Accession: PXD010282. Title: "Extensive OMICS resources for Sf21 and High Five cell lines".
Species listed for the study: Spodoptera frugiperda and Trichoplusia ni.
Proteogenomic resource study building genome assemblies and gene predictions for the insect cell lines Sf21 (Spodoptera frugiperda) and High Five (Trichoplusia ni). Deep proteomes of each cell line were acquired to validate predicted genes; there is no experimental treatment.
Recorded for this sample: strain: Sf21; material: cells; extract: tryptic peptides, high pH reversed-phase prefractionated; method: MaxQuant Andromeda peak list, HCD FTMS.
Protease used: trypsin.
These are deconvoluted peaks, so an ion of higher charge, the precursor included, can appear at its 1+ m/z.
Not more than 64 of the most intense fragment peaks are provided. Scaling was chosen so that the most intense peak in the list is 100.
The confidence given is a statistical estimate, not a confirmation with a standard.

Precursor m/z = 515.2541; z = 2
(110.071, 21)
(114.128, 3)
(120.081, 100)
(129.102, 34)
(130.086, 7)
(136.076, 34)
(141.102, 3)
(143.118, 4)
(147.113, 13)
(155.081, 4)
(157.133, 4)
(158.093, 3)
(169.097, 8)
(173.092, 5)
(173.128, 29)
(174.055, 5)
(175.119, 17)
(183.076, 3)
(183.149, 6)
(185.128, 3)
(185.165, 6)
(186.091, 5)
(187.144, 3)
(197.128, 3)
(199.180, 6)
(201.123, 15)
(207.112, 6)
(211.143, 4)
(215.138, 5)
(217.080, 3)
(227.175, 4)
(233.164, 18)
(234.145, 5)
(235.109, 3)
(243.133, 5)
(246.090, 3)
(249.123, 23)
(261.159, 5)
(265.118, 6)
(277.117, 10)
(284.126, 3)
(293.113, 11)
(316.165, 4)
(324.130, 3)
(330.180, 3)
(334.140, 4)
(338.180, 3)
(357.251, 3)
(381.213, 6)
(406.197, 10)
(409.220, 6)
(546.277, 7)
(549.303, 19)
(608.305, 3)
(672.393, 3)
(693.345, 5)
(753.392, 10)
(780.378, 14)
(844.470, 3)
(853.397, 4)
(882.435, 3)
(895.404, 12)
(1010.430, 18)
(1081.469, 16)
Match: FEGFPAFSK
Confidence in the match: 0.99
Modifications: none
Molecular formula: C51H68N10O13
Precursor error: -3.0 ppm
Share of listed intensity explained: 38%
Bond coverage: 7 of 8
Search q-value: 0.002
Taxon: Spodoptera frugiperda
Precursor neutral mass: 1028.494 Da
Order not fixed by the main ion series: P5-A6
Peak labels: y1 (147.113), y2 (234.145), y3 (381.213), y5 (549.303), y7 (753.392), y8 (882.435), b2 (277.117), b3 (334.140), y1-H2O (129.102), y1-NH3 (130.086), a2 (249.123), FPA internal (316.165), immonium F (120.081)